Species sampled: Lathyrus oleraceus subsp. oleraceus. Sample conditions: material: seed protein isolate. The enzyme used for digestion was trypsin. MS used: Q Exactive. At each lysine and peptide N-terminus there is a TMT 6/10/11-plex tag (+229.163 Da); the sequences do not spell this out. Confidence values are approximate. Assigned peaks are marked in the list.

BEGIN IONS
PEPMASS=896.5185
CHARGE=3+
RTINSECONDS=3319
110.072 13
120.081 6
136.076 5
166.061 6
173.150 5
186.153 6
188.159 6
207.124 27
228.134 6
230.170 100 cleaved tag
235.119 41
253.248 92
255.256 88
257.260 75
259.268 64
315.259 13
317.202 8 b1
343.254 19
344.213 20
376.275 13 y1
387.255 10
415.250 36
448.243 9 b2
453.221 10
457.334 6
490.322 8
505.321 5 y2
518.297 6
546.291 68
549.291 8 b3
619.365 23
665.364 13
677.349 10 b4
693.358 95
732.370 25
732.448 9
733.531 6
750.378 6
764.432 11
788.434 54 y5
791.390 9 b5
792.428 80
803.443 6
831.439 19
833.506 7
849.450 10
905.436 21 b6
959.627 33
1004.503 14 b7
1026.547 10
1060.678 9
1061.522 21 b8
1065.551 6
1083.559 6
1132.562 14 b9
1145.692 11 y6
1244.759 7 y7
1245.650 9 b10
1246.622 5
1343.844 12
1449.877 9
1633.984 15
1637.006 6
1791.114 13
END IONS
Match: SMTQNNVGALVVVKPGEEK
Certainty: near certain, 99%
Chemical formula: C109[13C]12H206N27[15N]3O35S
Calculated mass: 2686.5296 Da
Error: +1.5 ppm
Share of listed intensity explained: 23%
Backbone bonds with an ion: 15 of 18
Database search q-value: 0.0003
Protein match: CBS domain-containing protein cbsx3 (KIW84_021576, A0A9D5B9J6)
Location: 86-104
Organism: Pisum sativum
Measured neutral mass: 2686.534 Da
Likely co-fragmented peptide: LFEITPEKK [z=2] - b2 490.32, b3 619.37, b4 732.45, y2 733.53, y4 959.63, y5 1060.68, y8 1449.88